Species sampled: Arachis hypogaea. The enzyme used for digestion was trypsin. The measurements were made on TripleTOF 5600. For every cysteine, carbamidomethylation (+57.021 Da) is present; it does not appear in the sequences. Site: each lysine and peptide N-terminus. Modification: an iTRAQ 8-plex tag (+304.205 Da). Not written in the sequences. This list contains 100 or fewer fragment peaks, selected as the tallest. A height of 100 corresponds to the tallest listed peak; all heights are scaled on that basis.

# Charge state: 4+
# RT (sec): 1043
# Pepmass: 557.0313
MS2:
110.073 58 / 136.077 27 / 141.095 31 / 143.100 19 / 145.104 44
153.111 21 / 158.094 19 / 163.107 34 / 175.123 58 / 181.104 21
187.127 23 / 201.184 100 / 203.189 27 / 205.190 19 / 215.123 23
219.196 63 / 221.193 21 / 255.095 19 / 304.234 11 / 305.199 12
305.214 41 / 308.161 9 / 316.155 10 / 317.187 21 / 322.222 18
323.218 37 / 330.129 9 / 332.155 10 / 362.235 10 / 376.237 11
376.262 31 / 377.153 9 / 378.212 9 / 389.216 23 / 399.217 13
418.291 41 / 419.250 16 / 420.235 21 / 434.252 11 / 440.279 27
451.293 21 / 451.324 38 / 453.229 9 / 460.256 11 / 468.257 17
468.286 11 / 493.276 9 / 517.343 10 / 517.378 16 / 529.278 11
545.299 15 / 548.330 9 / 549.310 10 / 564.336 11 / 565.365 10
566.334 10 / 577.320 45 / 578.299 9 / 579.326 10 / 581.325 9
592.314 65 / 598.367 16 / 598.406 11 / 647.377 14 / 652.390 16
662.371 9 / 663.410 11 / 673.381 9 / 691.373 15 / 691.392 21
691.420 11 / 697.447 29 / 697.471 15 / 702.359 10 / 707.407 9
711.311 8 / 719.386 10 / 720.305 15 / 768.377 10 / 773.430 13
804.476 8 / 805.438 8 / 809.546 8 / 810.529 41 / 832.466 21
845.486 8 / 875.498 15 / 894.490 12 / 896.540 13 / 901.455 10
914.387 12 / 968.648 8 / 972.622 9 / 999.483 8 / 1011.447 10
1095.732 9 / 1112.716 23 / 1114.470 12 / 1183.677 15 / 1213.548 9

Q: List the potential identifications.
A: TGEVIAHVAEGHSEDVDR
ID confidence: high

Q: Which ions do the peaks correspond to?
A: 110.07 imm. H, 158.09 y1-NH3, 389.22 y3, 564.34 a3, 592.31 b3, 673.38 b4-H2O, 691.39 b4, 711.31 y13^2, 720.31 y6, 804.48 b5, 875.50 b6, 914.39 y8, 1114.47 y10, 1213.55 y11

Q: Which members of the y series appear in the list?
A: y3, y6, y8, y10, y11 and y13.

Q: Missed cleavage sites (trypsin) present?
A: No site was missed.

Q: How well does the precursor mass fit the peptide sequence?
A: Against the calculated m/z of 557.0329, the error is -3.0 ppm.

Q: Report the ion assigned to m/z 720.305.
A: The identity of the m/z 720.305 peak is y6: the last 6 residues (SEDVDR), charge 1+.